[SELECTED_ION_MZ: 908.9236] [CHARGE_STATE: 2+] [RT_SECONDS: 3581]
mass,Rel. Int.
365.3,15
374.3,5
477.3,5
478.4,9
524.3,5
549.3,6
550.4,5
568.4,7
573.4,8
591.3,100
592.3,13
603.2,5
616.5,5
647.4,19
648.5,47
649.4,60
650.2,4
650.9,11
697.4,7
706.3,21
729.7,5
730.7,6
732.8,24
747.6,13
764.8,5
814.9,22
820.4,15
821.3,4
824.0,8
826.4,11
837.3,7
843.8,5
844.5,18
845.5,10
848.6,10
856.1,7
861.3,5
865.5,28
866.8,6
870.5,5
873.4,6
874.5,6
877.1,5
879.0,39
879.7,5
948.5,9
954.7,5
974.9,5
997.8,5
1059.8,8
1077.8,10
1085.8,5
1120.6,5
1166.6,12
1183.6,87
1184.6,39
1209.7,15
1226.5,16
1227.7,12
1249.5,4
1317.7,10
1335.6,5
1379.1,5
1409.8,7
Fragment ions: 591.3 is y5, 706.3 is y6, 1226.5 is b9, 365.3 is y3, 820.4 is y7, 592.3 is y5 isotope, 1227.7 is b9 isotope, 826.4 is b6, 697.4 is b5, 568.4 is b4, 477.3 is y4-NH3, 1120.6 is y9, 821.3 is y7 isotope, 1249.5 is y10
Proposed peptide: FYKEEEK[Carbamyl]NDPEFAK
Confidence: 0.90
Alternatives: none
Calculated mass: 1815.8315 Da
Bond coverage: 7 of 13
Precursor neutral mass: 1815.833 Da

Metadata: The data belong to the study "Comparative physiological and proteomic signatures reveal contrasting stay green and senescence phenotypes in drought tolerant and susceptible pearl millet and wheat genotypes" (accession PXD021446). The study's record names Triticum aestivum and [Pennisetum] glaucum subsp. monodii. SDS/phenol protein extraction, SDS-PAGE pre-fractionation, in-gel trypsin digestion; 1 µg peptides on EASY-Spray C18 50 cm column, 90 min gradient, nESI-MS/MS on LTQ Orbitrap Elite, top-20 CID data-dependent acquisition; NSAF label-free quantification. Recorded for this sample: extract: total protein, SDS-PAGE pre-fractionated, in-gel tryptic digest. Digestion was done with trypsin. Instrument: LTQ Orbitrap Elite, CID. The fragment scans are low resolution (about ±0.5 m/z).